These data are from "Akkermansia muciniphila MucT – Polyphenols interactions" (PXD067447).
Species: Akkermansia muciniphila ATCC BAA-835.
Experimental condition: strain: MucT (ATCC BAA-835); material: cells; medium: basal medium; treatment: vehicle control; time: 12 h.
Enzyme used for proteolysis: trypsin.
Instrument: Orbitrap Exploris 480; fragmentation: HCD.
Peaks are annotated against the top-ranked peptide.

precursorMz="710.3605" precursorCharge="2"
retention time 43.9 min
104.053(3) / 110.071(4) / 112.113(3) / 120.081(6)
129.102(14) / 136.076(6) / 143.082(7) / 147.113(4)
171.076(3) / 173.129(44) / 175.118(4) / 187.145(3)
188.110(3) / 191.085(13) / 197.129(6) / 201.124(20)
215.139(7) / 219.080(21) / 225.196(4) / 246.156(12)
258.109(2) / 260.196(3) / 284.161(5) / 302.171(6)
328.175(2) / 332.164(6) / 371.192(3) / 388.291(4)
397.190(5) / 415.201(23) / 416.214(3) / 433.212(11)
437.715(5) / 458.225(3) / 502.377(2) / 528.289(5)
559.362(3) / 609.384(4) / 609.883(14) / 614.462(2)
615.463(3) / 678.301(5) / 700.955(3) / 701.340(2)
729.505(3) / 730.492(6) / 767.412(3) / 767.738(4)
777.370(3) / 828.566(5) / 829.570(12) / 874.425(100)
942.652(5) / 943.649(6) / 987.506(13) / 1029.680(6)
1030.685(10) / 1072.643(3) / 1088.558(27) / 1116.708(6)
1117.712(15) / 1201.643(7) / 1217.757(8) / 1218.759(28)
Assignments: 175.118 = y1 +R, 246.156 = y2 +A, 678.301 = y5 +WMD, 777.370 = y6 +V, 874.425 = y7 +P, 437.715 = y7 2+, 987.506 = y8 +L, 1088.558 = y9 +T, 1201.643 = y10 +I, 219.080 = b2 +SM, 332.164 = b3 +I, 433.212 = b4 +T, 415.201 = b4-H2O, 528.289 = b5-H2O, 191.085 = a2, 187.145 = internal IT-CO, 197.129 = internal PV, 215.139 = internal IT, 104.053 = imm. M
Shortlist:
1. SMITLPVWMDAR (99%)
Mass error: +1.0 ppm; Matched intensity: 47%; Cleavages seen: 8 of 11; Species: Akkermansia muciniphila; Measured neutral mass: 1418.706 Da; Residues whose order the peaks leave open: S1-M2, W8-D10